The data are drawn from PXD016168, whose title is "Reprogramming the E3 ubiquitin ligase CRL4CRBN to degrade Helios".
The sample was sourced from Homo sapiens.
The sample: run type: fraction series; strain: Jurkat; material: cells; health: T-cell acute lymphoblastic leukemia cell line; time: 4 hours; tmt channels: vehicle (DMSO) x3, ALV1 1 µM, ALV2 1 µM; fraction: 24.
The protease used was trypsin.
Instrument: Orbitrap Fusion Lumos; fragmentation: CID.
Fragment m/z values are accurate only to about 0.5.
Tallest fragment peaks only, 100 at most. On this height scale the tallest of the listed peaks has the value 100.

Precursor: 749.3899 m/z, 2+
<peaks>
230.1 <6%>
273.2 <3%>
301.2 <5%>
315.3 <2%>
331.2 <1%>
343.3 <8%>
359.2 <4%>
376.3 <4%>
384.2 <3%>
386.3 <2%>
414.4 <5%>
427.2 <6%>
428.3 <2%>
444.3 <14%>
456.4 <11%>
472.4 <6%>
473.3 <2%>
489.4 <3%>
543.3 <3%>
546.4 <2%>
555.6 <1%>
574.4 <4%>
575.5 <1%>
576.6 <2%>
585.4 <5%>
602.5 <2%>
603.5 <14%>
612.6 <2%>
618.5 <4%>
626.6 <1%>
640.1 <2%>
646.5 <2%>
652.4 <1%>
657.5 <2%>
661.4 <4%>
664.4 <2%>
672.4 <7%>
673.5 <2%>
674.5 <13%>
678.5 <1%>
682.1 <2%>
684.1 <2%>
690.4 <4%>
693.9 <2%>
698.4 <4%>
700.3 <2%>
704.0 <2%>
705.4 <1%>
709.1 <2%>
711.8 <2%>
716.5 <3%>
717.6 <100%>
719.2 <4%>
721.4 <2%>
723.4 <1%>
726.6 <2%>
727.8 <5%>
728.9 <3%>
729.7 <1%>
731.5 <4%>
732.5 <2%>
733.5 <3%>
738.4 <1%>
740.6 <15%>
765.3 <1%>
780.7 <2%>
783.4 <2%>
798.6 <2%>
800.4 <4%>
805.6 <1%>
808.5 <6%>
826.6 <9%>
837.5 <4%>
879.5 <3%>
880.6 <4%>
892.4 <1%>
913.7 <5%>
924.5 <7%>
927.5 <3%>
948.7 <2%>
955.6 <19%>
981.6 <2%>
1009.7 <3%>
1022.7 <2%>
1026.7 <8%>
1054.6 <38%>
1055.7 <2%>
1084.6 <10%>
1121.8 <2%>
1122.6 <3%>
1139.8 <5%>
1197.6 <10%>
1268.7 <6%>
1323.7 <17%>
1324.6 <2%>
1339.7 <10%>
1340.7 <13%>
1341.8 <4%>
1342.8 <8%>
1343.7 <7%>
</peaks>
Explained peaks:
b1: 301.2
b2: 414.4
y4-NH3: 427.2
y4-NH3 isotope: 428.3
y4: 444.3
y5: 543.3
a3: 546.4
b3: 574.4
b3 isotope: 575.5
b4: 661.4
y6-H2O: 672.4
y6-H2O isotope: 673.5
y6: 690.4
prec-H2O++: 740.6
b5: 808.5
y7: 837.5
y8: 924.5
a6: 927.5
b6: 955.6
a7: 1026.7
b7: 1054.6
b7 isotope: 1055.7
y9: 1084.6
y10: 1197.6
b10: 1323.7
b10 isotope: 1324.6
Assignment: [TMT6plex]-ALC[Carbamidomethyl]SFFVPGDR
Probability correct: 0.99
Runners-up: none
Mods: a TMT 6/10/11-plex tag on the N-terminus and carbamidomethylation on C3 | Monoisotopic mass: 1496.7649 Da | Error: +0.2 ppm | Explained intensity: 36% | Cleavages seen: 8 of 10 | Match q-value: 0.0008 | Protein match: WD repeat-containing protein 3 (WDR3, Q9UNX4) | Observed mass: 1496.765 Da | Specificity: one end was not made by the enzyme | Order taken from the database: P8-D10